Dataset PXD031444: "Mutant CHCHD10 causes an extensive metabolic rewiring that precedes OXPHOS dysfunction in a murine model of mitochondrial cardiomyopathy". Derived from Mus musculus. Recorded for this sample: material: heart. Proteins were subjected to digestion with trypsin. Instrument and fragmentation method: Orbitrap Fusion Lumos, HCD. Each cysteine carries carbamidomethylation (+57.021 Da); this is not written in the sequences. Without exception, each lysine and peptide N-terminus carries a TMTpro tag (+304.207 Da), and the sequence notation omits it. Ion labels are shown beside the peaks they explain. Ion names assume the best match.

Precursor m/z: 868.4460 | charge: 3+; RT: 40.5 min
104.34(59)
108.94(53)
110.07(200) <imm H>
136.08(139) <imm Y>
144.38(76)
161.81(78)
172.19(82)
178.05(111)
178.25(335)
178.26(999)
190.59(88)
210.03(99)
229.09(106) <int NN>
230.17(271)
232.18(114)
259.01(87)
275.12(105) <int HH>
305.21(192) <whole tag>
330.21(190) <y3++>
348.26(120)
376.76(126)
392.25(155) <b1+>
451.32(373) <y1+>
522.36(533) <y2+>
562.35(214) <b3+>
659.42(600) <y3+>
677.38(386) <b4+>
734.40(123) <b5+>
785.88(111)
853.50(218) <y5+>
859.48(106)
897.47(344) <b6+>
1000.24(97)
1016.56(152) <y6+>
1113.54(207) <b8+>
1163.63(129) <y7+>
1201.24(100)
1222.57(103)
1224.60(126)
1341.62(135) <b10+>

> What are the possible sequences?
SVADGYSENNVFYGHHAK
Confidence in the match: 99%
Also possible: none found